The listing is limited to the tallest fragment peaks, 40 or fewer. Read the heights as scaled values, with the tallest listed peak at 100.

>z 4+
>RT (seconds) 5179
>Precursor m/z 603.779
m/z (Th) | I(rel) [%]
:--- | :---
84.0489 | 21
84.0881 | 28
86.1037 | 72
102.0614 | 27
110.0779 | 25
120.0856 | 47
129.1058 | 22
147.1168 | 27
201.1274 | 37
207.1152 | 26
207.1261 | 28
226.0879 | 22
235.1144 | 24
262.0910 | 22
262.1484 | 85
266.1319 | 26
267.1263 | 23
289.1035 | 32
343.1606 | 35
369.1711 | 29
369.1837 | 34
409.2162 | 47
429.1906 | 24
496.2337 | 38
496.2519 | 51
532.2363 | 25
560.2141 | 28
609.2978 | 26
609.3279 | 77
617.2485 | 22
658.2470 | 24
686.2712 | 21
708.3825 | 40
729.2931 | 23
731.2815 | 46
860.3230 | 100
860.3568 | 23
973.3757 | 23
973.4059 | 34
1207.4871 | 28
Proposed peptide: MAGHYGNELVTC(cam)QNEVLSFDK, confident, 99%
Modified residues: carbamidomethylation on C12
Calculated monoisotopic mass: 2411.0886 Da
Explained intensity: 43%
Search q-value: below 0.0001
Matched peaks: b8 860.3230, y2 262.1484, y5 609.3279, y3 409.2162, b7 731.2815, y6 708.3825, y4 496.2337, int(NEV) 343.1606, b9 973.4059, b5 560.2141, y1 147.1168, b12-18^2+ 658.2470, b6 617.2485

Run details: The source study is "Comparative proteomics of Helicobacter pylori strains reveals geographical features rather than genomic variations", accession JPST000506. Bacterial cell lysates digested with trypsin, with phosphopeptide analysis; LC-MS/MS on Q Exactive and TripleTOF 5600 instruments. Recorded for this sample: organism: Helicobacter pylori. Enzyme used for proteolysis: trypsin.